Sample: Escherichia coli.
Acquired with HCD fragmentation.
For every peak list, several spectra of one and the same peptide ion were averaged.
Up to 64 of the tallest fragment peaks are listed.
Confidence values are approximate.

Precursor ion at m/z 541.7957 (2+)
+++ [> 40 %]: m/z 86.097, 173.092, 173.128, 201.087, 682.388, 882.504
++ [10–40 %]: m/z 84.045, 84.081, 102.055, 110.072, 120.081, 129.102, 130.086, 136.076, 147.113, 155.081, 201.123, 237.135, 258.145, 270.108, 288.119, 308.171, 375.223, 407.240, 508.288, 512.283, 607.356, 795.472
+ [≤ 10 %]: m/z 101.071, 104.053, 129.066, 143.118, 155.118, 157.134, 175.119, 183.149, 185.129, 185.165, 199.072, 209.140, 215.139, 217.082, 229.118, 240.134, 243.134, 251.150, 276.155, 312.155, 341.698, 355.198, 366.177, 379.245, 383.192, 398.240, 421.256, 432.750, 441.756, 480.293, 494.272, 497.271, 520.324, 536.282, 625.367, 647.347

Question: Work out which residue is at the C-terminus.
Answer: Lysine, symbol K.

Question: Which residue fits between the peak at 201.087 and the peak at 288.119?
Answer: Delta = 87.032; match: serine (S) (residue mass 87.032).

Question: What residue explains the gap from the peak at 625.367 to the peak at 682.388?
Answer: A gap of 57.021 fits glycine (G), residue mass 57.021.

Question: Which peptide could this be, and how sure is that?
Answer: AESIGIHVEK
Probability correct: 99%

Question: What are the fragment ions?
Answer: a2 = 173.092 | b2 = 201.087 | Imm-L/I = 86.097 | y6 = 682.388 | y8 = 882.504 | SI-CO internal = 173.128 | b3 = 288.119 | y1-H2O = 129.102 | Imm-E = 102.055 | b3-H2O = 270.108 | y4 = 512.283 | y1 = 147.113 | Imm-H = 110.072 | Imm-K-NH3 = 84.081 | GIH internal = 308.171 | SI internal = 201.123 | y7 = 795.472 | y1-NH3 = 130.086 | GIHV internal = 407.240 | y2-H2O = 258.145 | y3 = 375.223 | y5-H2O = 607.356 | Imm-E-H2O = 84.045 | HV internal = 237.135 | y2 = 276.155 | y8++ = 441.756 | y5 = 625.367 | y9-H2O++ = 497.271 | VE internal = 229.118 | ES-H2O internal = 199.072 | HVE internal = 366.177 | HV-CO internal = 209.140 | b4-H2O = 383.192 | ES internal = 217.082 | IH internal = 251.150 | y8-H2O++ = 432.750 | y7++ = 398.240 | IGIH internal = 421.256 | y4-H2O = 494.272 | y6++ = 341.698

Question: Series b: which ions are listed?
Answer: b2 and b3.

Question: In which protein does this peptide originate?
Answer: Lysine--tRNA ligase (lysS, P0A8N3), residues 355 to 364.

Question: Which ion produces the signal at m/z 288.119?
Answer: The ion at m/z 288.119 is b3, corresponding to the first 3 residues (AES), charge 1+.

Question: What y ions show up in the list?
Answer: y1, y2, y3, y4, y5, y6, y7 and y8.